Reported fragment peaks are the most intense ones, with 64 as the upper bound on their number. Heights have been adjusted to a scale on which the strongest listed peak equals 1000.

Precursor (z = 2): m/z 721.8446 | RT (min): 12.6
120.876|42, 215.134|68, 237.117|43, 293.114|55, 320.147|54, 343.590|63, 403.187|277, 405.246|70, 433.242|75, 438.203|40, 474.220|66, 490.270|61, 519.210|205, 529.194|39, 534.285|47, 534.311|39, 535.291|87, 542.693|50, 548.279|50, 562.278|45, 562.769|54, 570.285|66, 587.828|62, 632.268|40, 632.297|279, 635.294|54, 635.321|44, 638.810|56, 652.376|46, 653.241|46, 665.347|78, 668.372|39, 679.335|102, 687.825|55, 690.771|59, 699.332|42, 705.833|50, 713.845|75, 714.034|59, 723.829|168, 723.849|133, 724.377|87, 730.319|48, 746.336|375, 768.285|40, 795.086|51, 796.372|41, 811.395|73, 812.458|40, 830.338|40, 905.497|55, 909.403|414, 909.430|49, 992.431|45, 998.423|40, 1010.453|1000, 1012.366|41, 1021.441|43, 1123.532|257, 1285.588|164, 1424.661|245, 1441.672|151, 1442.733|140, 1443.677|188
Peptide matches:
1) GVYLTYNLDGGDR (prob. 99%)
Modified residues: none; Chemical formula: C63H95N17O22; Monoisotopic mass: 1441.6838 Da; Error: -6.3 ppm; Matched intensity: 45%; Bonds covered: 6 of 12; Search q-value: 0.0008; Precursor neutral mass: 1441.675 Da; Cleavage: one end was not made by the enzyme; Residues the ladder does not order: G1-Y3, D9-R13
Peak assignments: a4 = 405.246, b4 = 433.242, y5 = 519.210, b5 = 534.285, y10++ = 562.278, y6 = 632.297, y11-NH3++ = 635.294, b6-H2O = 679.335, y7 = 746.336, b7 = 811.395, y8 = 909.403, y9-H2O = 992.431, y9 = 1010.453, y10 = 1123.532

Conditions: Digestion: trypsin. MS2 spectra: CID, acquired on timsTOF Pro.